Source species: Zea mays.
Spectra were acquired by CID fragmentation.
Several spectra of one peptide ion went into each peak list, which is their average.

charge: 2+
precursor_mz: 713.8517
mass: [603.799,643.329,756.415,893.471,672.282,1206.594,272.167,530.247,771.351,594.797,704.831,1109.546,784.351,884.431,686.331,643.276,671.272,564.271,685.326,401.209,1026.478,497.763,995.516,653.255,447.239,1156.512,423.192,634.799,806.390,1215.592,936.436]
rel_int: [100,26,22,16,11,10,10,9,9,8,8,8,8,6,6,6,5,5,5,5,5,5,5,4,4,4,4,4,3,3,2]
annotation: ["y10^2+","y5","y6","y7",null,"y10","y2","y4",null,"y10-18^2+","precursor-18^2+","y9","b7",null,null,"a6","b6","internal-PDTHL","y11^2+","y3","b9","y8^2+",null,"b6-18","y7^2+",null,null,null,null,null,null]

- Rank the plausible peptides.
  GYPDTHLLEEPR, 99%

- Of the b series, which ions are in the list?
  b6, b7 and b9.

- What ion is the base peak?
  The annotation at m/z 603.799 is y10^2+, which stands for the last 10 residues (PDTHLLEEPR), charge 2+.

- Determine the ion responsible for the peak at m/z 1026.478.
  The ion observed at m/z 1026.478 is b9. It represents the first 9 residues (GYPDTHLLE), charge 1+.

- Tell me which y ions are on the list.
  y2, y3, y4, y5, y6, y7, y8, y9, y10 and y11.